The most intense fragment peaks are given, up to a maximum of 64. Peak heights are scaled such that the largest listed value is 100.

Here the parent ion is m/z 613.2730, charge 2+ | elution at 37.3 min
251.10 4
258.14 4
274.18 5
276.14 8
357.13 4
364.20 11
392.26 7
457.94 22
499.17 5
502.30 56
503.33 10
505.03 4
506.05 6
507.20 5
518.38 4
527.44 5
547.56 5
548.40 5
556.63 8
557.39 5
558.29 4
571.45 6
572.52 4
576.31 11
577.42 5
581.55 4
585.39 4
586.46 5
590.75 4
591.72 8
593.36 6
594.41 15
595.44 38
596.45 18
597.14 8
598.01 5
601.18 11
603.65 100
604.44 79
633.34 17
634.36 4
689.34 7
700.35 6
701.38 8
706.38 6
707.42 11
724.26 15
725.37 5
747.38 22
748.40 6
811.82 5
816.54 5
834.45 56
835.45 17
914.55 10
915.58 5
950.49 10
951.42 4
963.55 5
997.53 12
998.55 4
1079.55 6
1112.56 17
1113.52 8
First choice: LN(+0.98)YSNMPEEK
Estimated confidence: 0.99
Mods: deamidation on N2
Elemental formula: C52H80N12O20S
Theoretical neutral mass: 1224.5333 Da
Mass error: -1.5 ppm
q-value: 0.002
Protein's organism: Clostridioides difficile
Neutral mass: 1224.531 Da
Annotated peaks: y4 at 502.30; y7 at 834.45; y6 at 747.38; y5 at 633.34; y9 at 1112.56; y7 iso1 at 835.45; b6 at 724.26; y8 at 997.53; b5-NH3 at 576.31; a3 at 364.20; b6-NH3 at 707.42; b8 at 950.49; y4 iso1 at 503.33; y9^2+ at 556.63; y2 at 276.14; y9 iso1 at 1113.52; b3 at 392.26; b9 at 1079.55; b5 at 593.36; b6-H2O at 706.38; y6 iso1 at 748.40; b5-NH3 iso1 at 577.42; y7-H2O at 816.54; b6 iso1 at 725.37; y8 iso1 at 998.55; y2-H2O at 258.14; y5 iso1 at 634.36; b8 iso1 at 951.42

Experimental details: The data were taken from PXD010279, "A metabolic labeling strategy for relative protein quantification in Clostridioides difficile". This one is from Clostridioides difficile 630. Sample conditions: strain: 630Δerm; material: cells; extract: cytosolic protein fraction; medium: brain heart infusion (BHI) complex medium; time: late exponential phase; internal standard: 15N-labelled cells grown on 15N-CDCM. Proteolysis: trypsin. Measured on LTQ Orbitrap Velos (CID). Low-resolution MS/MS; allow 0.5 m/z on fragment masses.